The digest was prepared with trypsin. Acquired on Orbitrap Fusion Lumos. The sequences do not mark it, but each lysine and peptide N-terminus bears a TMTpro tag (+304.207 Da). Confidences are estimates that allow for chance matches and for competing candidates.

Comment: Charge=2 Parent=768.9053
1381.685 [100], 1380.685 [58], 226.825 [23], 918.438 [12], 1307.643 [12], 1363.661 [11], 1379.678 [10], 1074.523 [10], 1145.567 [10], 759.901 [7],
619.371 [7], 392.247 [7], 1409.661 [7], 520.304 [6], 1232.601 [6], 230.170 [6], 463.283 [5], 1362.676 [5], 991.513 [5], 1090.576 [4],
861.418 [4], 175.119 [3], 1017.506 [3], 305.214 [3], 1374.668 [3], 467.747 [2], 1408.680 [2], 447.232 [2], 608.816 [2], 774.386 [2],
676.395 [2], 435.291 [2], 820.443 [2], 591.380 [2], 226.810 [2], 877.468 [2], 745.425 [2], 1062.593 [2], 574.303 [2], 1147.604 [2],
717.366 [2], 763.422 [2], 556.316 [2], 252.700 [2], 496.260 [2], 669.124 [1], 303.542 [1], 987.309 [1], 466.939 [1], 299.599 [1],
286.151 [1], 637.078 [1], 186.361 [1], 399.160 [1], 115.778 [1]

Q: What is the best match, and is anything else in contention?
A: SAGVGSGGGGVGSAGR
ID confidence: firm

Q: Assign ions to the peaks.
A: y1 = 175.119 | y3-NH3 = 286.151 | whole tag = 305.214 | b1 = 392.247 | a2 = 435.291 | y5 = 447.232 | b2 = 463.283 | b3 = 520.304 | a4 = 591.380 | b4 = 619.371 | b5 = 676.395 | y9 = 717.366 | precursor-H2O 2+ = 759.901 | b6 = 763.422 | y10 = 774.386 | b7 = 820.443 | y11 = 861.418 | b8 = 877.468 | y12 = 918.438 | b10 = 991.513 | y13 = 1017.506 | a11 = 1062.593 | y14 = 1074.523 | b11 = 1090.576 | y15 = 1145.567 | b12 = 1147.604

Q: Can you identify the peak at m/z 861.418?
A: Ion: y11. m/z: 861.418. Corresponds to the last 11 residues (SGGGGVGSAGR), charge 1+.